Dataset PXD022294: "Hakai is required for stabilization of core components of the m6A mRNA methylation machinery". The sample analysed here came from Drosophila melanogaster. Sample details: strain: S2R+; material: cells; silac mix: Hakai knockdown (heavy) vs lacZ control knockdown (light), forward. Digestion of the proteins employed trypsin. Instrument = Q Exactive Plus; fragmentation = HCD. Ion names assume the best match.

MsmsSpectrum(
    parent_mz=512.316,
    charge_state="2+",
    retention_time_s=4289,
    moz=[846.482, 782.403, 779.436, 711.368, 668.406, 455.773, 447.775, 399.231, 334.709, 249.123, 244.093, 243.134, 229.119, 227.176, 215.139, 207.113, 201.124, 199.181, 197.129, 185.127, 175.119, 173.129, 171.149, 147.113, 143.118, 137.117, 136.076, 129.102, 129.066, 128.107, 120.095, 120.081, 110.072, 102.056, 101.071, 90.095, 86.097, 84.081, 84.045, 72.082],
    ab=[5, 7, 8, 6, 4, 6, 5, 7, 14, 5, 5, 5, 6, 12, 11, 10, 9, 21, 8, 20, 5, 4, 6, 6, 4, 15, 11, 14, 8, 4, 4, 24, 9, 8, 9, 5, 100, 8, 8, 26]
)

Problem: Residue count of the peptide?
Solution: Peptide length = 8 residues.

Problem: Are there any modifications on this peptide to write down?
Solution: Yes, the peptide is modified: a heavy SILAC label on R7 and a heavy SILAC label on R8.

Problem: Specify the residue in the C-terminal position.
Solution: Arginine, i.e. R.

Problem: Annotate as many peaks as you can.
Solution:
185.127	y(1)
668.406	y(5)
334.709	y(5)++
399.231	y(6)++
455.773	y(7)++
227.176	b(2)
779.436	y(6)-H2O
199.181	a(2)
215.139	internal LE-CO
243.134	internal LE
84.045	imm(E-H2O)
86.097	imm(L/I)
102.056	imm(E)
120.081	imm(F)

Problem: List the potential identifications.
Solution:
  LLEFGLR[Label:13C(6)15N(4)]R[Label:13C(6)15N(4)]	98%

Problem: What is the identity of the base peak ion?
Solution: At m/z 86.097 the ion is imm(L/I), which denotes the immonium ion of leucine or isoleucine.

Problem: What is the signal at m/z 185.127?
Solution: The ion observed at m/z 185.127 is y(1). It represents the last residue (R), charge 1+.

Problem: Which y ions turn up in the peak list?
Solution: y1, y5, y6 and y7.